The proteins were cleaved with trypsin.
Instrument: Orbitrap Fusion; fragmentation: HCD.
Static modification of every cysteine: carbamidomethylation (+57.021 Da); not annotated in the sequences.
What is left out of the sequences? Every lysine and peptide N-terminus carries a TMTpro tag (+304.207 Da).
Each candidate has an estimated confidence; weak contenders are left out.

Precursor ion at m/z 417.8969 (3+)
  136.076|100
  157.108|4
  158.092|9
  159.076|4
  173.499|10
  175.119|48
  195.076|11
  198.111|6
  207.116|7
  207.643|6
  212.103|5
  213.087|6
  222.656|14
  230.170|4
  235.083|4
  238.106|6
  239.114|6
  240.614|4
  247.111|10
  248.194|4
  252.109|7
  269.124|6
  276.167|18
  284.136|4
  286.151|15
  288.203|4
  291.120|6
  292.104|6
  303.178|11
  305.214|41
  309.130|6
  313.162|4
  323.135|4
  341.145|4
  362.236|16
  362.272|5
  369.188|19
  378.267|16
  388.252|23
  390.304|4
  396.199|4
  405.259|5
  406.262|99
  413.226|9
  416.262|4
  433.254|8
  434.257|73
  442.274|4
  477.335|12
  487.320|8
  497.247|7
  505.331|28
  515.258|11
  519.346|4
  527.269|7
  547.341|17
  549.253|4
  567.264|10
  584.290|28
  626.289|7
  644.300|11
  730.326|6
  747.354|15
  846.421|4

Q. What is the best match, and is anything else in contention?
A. TVYGNHTR
Chance of being right: 99%
Runners-up: nothing close

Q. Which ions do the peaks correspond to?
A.
- Imm-Y, 136.08
- b1, 406.26
- y1, 175.12
- whole tag, 305.21
- b2, 505.33
- y5, 584.29
- y2, 276.17
- a1, 378.27
- y6, 747.35
- a2, 477.34
- y5-NH3, 567.26
- y1-NH3, 158.09
- y3, 413.23
- b2-H2O, 487.32
- y3(2+), 207.12
- internal NH, 252.11
- y4, 527.27
- y6-NH3, 730.33
- internal HT, 239.11
- internal GNH, 309.13
- y3-H2O(2+), 198.11
- y7, 846.42
- y5-NH3(2+), 284.14
- y1-H2O, 157.11
- y3-NH3, 396.20

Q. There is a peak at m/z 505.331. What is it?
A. m/z 505.331 is labelled b2, which refers to the first 2 residues (TV), charge 1+.